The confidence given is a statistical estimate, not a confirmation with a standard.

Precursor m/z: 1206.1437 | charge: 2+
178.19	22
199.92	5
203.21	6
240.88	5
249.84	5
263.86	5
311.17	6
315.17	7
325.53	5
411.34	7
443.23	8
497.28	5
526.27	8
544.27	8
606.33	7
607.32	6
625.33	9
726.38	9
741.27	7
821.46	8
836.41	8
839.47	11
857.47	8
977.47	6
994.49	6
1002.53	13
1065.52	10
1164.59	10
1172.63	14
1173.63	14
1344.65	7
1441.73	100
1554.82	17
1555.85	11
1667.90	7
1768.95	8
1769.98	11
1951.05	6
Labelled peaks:
606.33  y6
1002.53  y10
1172.63  y12 +GI
1441.73  y15 +PGD
1554.82  y16 +I
1667.90  y17 +L
1768.95  y18 +T
315.17  b4
443.23  b5 +Q
544.27  b6 +T
857.47  b9 +VTL
1951.05  y20-H2O
526.27  b6-H2O
625.33  b7-H2O
726.38  b8-H2O
839.47  b9-H2O
1173.63  y12 isotope
Leading candidate: TGGVQTVTLIPGDGIGPEISAAVMK (0.90)
Formula: C105H179N27O35S; Intensity explained: 61%; Cleavages seen: 10 of 24; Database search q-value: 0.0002; Precursor neutral mass: 2410.273 Da; Cleavage: one end was not made by the enzyme; Order taken from the database: T1-V4, P11-D13, G14-I15, G16-I19, S20-K25

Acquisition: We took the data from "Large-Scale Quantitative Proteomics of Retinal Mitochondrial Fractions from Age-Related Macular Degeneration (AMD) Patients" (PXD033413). Derived from Homo sapiens. Conditions of this sample: material: retinal pigment epithelium, organelle-enriched fraction; clinical group: no AMD (Minnesota Grading System stage 1). The digesting enzyme was trypsin. Which instrument? Orbitrap Fusion Lumos.